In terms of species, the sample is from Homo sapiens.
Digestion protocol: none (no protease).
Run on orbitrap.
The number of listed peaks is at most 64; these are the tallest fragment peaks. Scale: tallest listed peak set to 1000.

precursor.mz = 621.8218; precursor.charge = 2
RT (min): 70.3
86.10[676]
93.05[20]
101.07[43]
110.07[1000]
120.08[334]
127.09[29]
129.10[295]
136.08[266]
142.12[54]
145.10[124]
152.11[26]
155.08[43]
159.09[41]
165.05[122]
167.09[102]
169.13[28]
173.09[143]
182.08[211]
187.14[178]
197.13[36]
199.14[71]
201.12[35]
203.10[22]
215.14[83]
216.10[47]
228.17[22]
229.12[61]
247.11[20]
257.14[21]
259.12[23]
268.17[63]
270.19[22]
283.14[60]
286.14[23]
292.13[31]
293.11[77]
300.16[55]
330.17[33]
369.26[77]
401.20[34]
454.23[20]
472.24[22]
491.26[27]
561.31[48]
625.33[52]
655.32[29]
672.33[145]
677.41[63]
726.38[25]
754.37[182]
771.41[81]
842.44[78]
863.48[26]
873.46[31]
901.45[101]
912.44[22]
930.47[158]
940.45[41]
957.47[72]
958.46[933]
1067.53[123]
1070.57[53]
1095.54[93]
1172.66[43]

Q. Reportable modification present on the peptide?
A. Nope.

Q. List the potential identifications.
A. ATLDAVKFSQY - confident

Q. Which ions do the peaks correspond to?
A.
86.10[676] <imm. L/I>
93.05[20] <none>
101.07[43] <imm. Q>
110.07[1000] <none>
120.08[334] <imm. F>
127.09[29] <none>
129.10[295] <none>
136.08[266] <imm. Y>
142.12[54] <none>
145.10[124] <a2>
152.11[26] <none>
155.08[43] <b2-18>
159.09[41] <none>
165.05[122] <none>
167.09[102] <none>
169.13[28] <none>
173.09[143] <b2>
182.08[211] <y1>
187.14[178] <none>
197.13[36] <none>
199.14[71] <none>
201.12[35] <none>
203.10[22] <none>
215.14[83] <none>
216.10[47] <none>
228.17[22] <none>
229.12[61] <none>
247.11[20] <none>
257.14[21] <none>
259.12[23] <none>
268.17[63] <b3-18>
270.19[22] <none>
283.14[60] <none>
286.14[23] <internal DAV>
292.13[31] <y2-18>
293.11[77] <y2-17>
300.16[55] <internal LDA>
330.17[33] <internal TLD>
369.26[77] <none>
401.20[34] <b4>
454.23[20] <b5-18>
472.24[22] <b5>
491.26[27] <internal KFSQ>
561.31[48] <none>
625.33[52] <none>
655.32[29] <y5-17>
672.33[145] <y5>
677.41[63] <none>
726.38[25] <none>
754.37[182] <y6-17>
771.41[81] <y6>
842.44[78] <y7>
863.48[26] <none>
873.46[31] <none>
901.45[101] <none>
912.44[22] <none>
930.47[158] <none>
940.45[41] <y8-17>
957.47[72] <y8>
958.46[933] <none>
1067.53[123] <none>
1070.57[53] <y9>
1095.54[93] <none>
1172.66[43] <none>

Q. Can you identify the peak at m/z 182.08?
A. mz=182.08; ion=y1; description=the last residue (Y), charge 1+

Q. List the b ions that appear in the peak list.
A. b2, b4 and b5.

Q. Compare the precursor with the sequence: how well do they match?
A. Error in ppm: -0.1 (calculated m/z 621.8219).

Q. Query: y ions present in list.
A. y1, y5, y6, y7, y8 and y9.